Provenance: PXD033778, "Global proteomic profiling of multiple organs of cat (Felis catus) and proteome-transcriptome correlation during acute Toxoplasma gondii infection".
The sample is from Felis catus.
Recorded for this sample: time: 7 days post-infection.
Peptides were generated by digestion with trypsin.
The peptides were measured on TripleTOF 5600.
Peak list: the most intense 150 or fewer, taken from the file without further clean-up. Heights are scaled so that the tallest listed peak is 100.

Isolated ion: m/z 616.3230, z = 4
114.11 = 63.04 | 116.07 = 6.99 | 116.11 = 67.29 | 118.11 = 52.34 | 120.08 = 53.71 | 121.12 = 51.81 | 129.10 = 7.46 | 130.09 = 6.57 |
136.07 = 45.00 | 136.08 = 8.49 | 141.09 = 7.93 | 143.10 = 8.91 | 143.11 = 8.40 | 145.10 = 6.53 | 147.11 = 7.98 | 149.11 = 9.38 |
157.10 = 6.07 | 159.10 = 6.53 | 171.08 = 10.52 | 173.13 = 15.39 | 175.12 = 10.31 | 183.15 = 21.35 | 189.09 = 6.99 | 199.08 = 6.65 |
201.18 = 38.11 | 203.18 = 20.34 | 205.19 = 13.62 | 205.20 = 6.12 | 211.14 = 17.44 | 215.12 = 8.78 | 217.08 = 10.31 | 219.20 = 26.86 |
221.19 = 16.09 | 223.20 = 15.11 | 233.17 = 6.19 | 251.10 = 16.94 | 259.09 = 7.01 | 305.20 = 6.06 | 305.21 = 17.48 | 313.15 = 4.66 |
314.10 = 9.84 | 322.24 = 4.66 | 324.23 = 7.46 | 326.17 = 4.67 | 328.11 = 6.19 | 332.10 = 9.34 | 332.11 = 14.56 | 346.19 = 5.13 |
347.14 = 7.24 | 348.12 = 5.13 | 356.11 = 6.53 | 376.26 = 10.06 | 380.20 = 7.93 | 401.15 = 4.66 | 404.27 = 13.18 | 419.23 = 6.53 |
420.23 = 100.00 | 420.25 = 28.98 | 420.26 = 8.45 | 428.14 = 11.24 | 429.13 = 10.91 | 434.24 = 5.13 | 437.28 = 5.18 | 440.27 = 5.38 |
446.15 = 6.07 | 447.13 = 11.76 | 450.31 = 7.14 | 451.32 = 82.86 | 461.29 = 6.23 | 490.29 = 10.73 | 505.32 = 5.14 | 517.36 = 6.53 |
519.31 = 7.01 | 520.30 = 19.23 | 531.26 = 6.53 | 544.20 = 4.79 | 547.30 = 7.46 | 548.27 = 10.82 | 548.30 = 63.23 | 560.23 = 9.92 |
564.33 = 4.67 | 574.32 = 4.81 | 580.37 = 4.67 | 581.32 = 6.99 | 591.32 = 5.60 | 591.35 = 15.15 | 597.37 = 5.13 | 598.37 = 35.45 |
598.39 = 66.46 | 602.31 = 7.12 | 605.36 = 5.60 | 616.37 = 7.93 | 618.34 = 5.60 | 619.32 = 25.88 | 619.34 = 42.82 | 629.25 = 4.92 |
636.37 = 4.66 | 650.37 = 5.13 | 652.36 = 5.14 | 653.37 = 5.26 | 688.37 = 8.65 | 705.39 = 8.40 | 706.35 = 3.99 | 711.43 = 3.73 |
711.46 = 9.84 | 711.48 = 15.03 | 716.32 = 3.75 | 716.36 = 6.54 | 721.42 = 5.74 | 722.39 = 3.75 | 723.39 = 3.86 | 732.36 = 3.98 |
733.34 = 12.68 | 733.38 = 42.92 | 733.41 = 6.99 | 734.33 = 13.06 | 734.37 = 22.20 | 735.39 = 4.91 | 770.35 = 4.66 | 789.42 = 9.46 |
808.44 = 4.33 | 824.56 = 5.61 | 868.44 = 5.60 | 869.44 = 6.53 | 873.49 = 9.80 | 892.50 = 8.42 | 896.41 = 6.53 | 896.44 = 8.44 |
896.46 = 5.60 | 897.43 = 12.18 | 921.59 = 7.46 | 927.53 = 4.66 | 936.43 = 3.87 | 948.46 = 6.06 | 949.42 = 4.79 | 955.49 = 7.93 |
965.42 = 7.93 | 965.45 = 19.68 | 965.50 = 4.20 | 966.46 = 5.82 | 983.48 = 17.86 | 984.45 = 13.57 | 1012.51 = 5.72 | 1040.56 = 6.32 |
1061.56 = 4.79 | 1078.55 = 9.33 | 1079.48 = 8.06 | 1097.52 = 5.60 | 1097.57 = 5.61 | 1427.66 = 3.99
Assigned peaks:
451.32 → y1
598.39 → y2
711.48 → y3
824.56 → y4
921.59 → y5
420.25 → b1
548.30 → b2
619.34 → b3
733.38 → b4
896.44 → b5
983.48 → b6
404.27 → y4-NH3++
618.34 → y8-NH3++
531.26 → b2-NH3
602.31 → b3-NH3
716.36 → b4-NH3
965.45 → b6-H2O
1078.55 → b7-H2O
520.30 → a2
591.35 → a3
705.39 → a4
324.23 → internal PLI
326.17 → internal DPL
332.11 → internal TDD
446.15 → internal NTDD
136.07 → immonium Y
114.11 → tag reporter
116.11 → tag reporter
118.11 → tag reporter
121.12 → tag reporter
966.46 → b6-H2O isotope
Top hit: (itraq8)-DQANYSLNTDDPLIFK(itraq8) (secure, 99%)
Elemental formula: C96[13C]14H172N26[15N]2O35; Calculated monoisotopic mass: 2461.2950 Da; Mass error: -13.0 ppm; Cleavages seen: 11 of 15; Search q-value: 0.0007; Stretches of unproven order: L7-D11